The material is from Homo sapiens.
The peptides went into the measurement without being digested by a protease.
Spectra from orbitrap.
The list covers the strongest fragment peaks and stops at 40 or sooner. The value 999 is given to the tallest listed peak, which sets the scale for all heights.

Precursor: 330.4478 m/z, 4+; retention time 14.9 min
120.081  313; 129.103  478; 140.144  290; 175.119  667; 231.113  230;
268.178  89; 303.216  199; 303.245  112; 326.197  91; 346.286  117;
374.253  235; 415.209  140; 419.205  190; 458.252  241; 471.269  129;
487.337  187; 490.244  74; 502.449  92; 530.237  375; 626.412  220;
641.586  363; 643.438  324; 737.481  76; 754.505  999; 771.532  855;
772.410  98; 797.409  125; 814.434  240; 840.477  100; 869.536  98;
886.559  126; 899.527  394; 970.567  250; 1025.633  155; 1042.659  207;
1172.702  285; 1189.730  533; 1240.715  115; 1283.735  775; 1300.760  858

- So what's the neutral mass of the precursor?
  With 1.00728 as the proton mass, (m/z − 1.00728) × 4 = 1317.762 Da.

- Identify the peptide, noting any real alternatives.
  EFRDKRIAKR - 99%

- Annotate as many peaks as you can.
  175.119 -> y1 +R, 303.216 -> y2 +K, 374.253 -> y3 +A, 487.337 -> y4 +I, 643.438 -> y5 +R, 771.532 -> y6 +K, 886.559 -> y7 +D, 1042.659 -> y8 +R, 1189.730 -> y9 +F, 626.412 -> y5-NH3, 754.505 -> y6-NH3, 869.536 -> y7-NH3, 1025.633 -> y8-NH3, 1172.702 -> y9-NH3, 415.209 -> b3-H2O, 530.237 -> b4-H2O, 814.434 -> b6-H2O, 419.205 -> int. FRD, 120.081 -> immonium F

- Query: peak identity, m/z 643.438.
  The identity of the m/z 643.438 peak is y5: the last 5 residues (RIAKR), charge 1+.

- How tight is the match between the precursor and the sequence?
  Taking 330.4480 as the calculated m/z, the error equals -0.6 ppm.

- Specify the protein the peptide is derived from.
  Activator of basal transcription 1 (ABT1, Q9ULW3), residues 111 to 120.

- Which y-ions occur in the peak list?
  y1, y2, y3, y4, y5, y6, y7, y8 and y9.